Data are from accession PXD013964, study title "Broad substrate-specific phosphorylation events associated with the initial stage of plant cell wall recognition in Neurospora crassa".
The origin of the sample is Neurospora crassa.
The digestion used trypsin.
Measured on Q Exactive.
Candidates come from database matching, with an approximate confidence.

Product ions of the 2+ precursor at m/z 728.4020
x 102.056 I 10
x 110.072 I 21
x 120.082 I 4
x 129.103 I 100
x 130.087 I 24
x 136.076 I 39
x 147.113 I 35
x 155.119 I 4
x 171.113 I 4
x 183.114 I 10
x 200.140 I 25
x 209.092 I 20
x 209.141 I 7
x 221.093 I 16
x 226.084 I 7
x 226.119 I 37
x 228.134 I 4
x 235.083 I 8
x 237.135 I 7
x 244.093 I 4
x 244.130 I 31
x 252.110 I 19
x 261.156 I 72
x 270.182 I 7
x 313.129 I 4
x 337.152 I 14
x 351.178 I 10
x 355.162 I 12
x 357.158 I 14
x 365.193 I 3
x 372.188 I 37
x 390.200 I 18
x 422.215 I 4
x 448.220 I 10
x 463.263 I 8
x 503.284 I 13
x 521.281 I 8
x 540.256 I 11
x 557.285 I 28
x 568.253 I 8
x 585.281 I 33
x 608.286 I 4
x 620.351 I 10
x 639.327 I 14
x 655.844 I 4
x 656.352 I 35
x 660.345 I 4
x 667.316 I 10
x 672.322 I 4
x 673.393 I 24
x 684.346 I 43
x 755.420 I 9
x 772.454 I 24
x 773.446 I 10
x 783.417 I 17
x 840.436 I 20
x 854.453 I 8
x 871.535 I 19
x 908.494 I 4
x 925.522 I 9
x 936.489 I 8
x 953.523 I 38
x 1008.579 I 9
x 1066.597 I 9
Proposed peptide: YGLNHVVGLIENK, firm, 99%
Modified residues: none | Precursor mass error: +0.9 ppm | Matched intensity: 80% | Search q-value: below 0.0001 | Measured neutral mass: 1454.789 Da
Peak annotations:
  147.113 y1+ +K
  261.156 y2+ +N
  390.200 y3+ +E
  503.284 y4+ +I
  673.393 y6+ +GL
  772.454 y7+ +V
  871.535 y8+ +V
  1008.579 y9+ +H
  221.093 b2+ +YG
  448.220 b4+ +LN
  585.281 b5+ +H
  684.346 b6+ +V
  783.417 b7+ +V
  840.436 b8+ +G
  953.523 b9+ +L
  1066.597 b10+ +I
  129.103 y1-H2O+
  130.087 y1-NH3+
  244.130 y2-NH3+
  372.188 y3-H2O+
  755.420 y7-NH3+
  568.253 b5-NH3+
  667.316 b6-NH3+
  936.489 b9-NH3+
  557.285 a5+
  656.352 a6+
  925.522 a9+
  171.113 int(GL)
  200.140 int(LN-CO)
  209.141 int(HV-CO)
  226.084 int(EN-H2O)
  228.134 int(LN)
  237.135 int(HV)
  244.093 int(EN)
  252.110 int(NH)
  270.182 int(VGL)
  351.178 int(NHV)
  365.193 int(LNH)
  422.215 int(GLNH)
  102.056 E immonium
  110.072 H immonium
  136.076 Y immonium